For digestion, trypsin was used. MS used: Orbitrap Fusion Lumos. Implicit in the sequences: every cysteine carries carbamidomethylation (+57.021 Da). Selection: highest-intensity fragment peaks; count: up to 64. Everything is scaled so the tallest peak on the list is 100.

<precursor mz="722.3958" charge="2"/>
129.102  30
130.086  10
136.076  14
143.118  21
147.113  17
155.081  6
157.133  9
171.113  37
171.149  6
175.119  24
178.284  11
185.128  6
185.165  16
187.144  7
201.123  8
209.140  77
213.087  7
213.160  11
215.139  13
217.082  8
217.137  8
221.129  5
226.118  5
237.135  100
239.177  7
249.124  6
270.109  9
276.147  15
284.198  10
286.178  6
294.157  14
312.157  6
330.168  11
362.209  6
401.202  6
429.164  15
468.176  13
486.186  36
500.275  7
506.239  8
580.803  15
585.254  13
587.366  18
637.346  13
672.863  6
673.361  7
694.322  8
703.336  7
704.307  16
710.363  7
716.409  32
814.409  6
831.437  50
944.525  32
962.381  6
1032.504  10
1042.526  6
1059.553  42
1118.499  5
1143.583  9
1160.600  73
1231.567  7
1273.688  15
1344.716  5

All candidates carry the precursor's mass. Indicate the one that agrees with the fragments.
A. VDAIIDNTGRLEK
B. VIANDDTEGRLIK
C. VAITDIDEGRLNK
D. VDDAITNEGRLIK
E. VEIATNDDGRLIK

Candidate C. Ion types: b and y; matched: 3 for A, 7 for B, 15 for C, 3 for D and 3 for E.

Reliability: very strong
Assignments:
- y1-H2O, 129.102
- y1-NH3, 130.086
- a2, 143.118
- y1, 147.113
- internal AI-CO, 157.133
- b2, 171.113
- internal AI, 185.128
- internal IT-CO, 187.144
- internal IT, 215.139
- internal TD, 217.082
- b3, 284.198
- internal AIT, 286.178
- internal ITD-H2O, 312.157
- internal ITD, 330.168
- b5, 500.275
- y10++, 580.803
- y5, 587.366
- y11++, 637.346
- y12++, 672.863
- y12++ isotope, 673.361
- y6, 716.409
- y7-NH3, 814.409
- y7, 831.437
- y8, 944.525
- y9-NH3, 1042.526
- y9, 1059.553
- y10-NH3, 1143.583
- y10, 1160.600
- y11, 1273.688
- y12, 1344.716